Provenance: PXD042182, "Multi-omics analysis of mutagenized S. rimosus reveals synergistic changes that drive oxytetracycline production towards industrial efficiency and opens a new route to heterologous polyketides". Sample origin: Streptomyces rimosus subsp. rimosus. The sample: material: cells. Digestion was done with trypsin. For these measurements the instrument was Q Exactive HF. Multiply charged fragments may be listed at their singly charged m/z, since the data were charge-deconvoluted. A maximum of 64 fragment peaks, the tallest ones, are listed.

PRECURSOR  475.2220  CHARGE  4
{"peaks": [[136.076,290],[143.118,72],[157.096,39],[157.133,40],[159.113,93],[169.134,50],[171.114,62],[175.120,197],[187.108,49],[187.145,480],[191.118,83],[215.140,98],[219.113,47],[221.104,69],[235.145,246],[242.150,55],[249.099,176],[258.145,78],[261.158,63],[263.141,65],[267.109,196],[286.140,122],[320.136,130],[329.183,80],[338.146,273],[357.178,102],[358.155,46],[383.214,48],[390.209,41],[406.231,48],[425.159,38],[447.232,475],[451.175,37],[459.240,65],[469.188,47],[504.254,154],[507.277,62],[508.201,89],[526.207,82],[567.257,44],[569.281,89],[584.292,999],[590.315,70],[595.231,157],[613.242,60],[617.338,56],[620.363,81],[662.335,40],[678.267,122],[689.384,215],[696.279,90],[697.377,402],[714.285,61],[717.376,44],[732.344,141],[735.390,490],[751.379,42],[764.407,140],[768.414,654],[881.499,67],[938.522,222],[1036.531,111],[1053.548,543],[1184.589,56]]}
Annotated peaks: 175.12 y1 +R; 390.21 y3 +NT; 447.23 y4 +G; 584.29 y5 +H; 697.38 y6 +L; 768.41 y7 +A; 881.50 y8 +I; 938.52 y9 +G; 1053.55 y10 +N[Deamidated]; 1184.59 y11 +M; 267.11 b2 +EH; 338.15 b3 +A; 469.19 b4 +M; 526.21 b5 +G; 613.24 b6 +S; 714.29 b7 +T; 249.10 b2-H2O; 320.14 b3-H2O; 451.18 b4-H2O; 508.20 b5-H2O; 595.23 b6-H2O; 696.28 b7-H2O; 143.12 GI-CO internal; 171.11 GI internal; 242.15 GIA internal; 286.14 N[Deamidated]GI internal; 357.18 N[Deamidated]GIA internal
Best hit: EHAMGSTMN[Deamidated]GIALHGNTR
Estimated confidence: 90%
PTMs: deamidation on N9; Error: +1.0 ppm; Explained intensity: 58%; Bond coverage: 15 of 17; From protein: Transketolase (tkt, A0ABY3Z9W4); Location: 435-452; Taxon: Streptomyces rimosus; Measured neutral mass: 1896.859 Da